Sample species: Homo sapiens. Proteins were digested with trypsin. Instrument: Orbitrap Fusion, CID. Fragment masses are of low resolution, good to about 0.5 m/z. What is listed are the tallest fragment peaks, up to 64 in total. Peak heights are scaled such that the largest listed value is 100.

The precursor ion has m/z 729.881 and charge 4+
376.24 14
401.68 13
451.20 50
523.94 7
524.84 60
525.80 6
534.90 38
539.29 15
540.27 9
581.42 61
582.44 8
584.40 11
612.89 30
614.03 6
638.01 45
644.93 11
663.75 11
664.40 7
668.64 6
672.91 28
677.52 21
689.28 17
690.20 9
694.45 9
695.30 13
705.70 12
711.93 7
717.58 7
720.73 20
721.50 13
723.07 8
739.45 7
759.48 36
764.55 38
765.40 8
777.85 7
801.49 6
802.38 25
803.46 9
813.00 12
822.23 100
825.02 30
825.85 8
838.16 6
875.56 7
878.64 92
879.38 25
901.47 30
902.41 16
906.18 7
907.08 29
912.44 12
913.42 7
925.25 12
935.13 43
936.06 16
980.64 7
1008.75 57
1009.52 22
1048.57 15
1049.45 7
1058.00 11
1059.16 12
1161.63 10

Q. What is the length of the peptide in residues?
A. The peptide has 25 residues.

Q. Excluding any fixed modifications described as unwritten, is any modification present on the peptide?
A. Yes. Reportable: a TMT 6/10/11-plex tag on the N-terminus.

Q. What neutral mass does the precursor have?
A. 2915.495 Da. Working: subtract the proton mass 1.00728 from the m/z, then multiply by 4.

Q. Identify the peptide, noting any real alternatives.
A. [+229.1629]-SDAADIVFLIDSSEGVRPDGFAHIR (very high, 99%)

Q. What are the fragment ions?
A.
822.23	y15^2
878.64	y16^2
1008.75	y18^2
638.01	b10^2
935.13	y17^2
764.55	y14^2
534.90	y9^2
612.89	y11^2
901.47	b7
672.91	y18^3
802.38	b6
677.52	y12^2
720.73	y13^2
689.28	b5
902.41	b7 iso1
1048.57	b8
912.44	y8
925.25	b16^2
813.00	y15-18^2
584.40	y10^2
1058.00	y19^2
1161.63	b9
690.20	b5 iso1
803.46	b6 iso1
711.93	y13-18^2
875.56	b15^2
913.42	y8 iso1
1049.45	b8 iso1